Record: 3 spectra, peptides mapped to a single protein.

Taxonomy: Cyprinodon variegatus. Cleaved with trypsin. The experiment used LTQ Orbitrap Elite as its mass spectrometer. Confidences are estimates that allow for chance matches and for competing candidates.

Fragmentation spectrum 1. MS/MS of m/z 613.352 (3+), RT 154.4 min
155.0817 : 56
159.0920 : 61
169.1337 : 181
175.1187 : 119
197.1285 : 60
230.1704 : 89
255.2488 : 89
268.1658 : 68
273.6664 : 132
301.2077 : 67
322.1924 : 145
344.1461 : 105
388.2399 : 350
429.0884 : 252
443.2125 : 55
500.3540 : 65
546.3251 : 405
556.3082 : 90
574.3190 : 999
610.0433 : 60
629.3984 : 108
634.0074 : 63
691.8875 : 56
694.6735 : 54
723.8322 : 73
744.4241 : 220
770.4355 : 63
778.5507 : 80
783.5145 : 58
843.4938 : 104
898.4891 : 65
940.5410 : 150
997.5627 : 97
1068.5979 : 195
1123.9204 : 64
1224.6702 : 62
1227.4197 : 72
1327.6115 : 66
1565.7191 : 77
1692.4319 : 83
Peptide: [TMT6plex]-ASWPVAGPVDEVLIR (firm)
Interpreted peaks: 155.0817 internal GP | 159.0920 W immonium | 169.1337 internal PV-CO | 175.1187 y1 | 197.1285 internal PV | 230.1704 whole tag | 268.1658 internal PVA | 301.2077 b1 | 344.1461 internal VDE | 388.2399 b2 | 443.2125 internal VDEV | 500.3540 y4 | 546.3251 a3 | 556.3082 b3-H2O | 574.3190 b3 | 629.3984 y5 | 744.4241 y6 | 770.4355 b5 | 843.4938 y7 | 898.4891 b7 | 940.5410 y8 | 997.5627 y9 | 1068.5979 y10

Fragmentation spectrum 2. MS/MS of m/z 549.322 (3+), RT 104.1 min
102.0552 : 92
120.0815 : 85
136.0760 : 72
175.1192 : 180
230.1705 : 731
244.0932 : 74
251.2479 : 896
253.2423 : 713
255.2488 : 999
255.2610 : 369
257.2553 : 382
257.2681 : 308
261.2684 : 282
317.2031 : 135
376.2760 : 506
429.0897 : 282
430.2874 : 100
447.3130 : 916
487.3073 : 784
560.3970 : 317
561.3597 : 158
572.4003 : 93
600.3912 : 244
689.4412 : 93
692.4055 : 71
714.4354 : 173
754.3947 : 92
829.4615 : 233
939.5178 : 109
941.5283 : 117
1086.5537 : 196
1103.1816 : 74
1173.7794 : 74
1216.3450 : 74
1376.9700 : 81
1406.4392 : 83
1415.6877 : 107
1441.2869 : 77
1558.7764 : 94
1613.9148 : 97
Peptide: [TMT6plex]-SLGLNDQEIAK[TMT6plex] (firm)
Interpreted peaks: 102.0552 E immonium | 230.1705 whole tag | 317.2031 b1 | 376.2760 y1 | 430.2874 b2 | 447.3130 y2 | 487.3073 b3 | 560.3970 y3 | 572.4003 a4 | 600.3912 b4 | 689.4412 y4 | 714.4354 b5 | 829.4615 b6 | 939.5178 b7-H2O | 1086.5537 b8

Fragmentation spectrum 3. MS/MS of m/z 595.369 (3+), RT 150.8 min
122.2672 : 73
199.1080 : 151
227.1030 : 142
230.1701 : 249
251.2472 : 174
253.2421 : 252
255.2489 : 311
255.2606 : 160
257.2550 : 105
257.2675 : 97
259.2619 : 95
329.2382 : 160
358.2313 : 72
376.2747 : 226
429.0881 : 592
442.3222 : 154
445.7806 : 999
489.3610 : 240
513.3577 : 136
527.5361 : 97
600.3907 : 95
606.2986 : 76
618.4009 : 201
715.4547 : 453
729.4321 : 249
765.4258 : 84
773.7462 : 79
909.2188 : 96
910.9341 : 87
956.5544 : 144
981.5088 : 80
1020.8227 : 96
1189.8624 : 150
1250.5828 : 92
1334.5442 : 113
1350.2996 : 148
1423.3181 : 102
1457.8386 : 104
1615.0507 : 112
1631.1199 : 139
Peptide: [TMT6plex]-VIASELGGLPELK[TMT6plex] (firm)
Interpreted peaks: 230.1701 whole tag | 329.2382 b1 | 358.2313 y4²⁺ | 376.2747 y1 | 442.3222 b2 | 489.3610 y2 | 513.3577 b3 | 600.3907 b4 | 618.4009 y3 | 715.4547 y4 | 729.4321 b5 | 956.5544 b8

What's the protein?
Leucine--tRNA ligase, cytoplasmic (A0A3Q2D199).

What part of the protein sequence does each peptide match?
SLGLNDQEIAK (162-172), ASWPVAGPVDEVLIR (889-903), VIASELGGLPELK (977-989).

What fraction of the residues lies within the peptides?
Coverage by residue: 39 of 1182 (3%).